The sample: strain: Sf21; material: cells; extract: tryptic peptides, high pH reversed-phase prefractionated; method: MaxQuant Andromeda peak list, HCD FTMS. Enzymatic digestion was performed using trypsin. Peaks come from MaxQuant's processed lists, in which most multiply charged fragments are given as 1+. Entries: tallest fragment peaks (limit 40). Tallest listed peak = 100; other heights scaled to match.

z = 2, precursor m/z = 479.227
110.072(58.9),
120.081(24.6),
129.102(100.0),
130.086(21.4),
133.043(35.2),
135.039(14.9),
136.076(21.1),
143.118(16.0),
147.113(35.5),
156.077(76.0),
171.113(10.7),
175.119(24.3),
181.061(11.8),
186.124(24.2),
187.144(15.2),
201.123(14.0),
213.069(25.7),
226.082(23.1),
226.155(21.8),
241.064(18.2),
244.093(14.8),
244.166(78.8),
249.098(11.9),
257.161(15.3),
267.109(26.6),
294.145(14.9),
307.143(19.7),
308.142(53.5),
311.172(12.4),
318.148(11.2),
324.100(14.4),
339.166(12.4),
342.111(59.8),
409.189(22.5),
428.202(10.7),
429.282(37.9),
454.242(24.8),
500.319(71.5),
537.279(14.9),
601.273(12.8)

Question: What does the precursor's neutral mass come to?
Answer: In daltons, 956.439, from (m/z − 1.00728) × 2.

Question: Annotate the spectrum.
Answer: immonium H = 110.072; y1 = 156.077; b2-H2O = 226.082; b2 = 244.093; y2-NH3 = 267.109; internal LM(ox)G = 318.148; b3-H2O = 339.166; y4 = 454.242; y5-CH4SO = 537.279; y5 = 601.273

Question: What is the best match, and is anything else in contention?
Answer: ENLM(ox)GLQH
Match confidence: firm
Not ruled out: none

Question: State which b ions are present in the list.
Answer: b2.

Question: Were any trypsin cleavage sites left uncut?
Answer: None.

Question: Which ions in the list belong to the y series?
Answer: y1, y4 and y5.

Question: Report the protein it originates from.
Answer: Presequence protease, mitochondrial (SFRICE_041661, A0A2H1W6R8, Spodoptera frugiperda), residues 734 to 741 (shared; other genes: 1).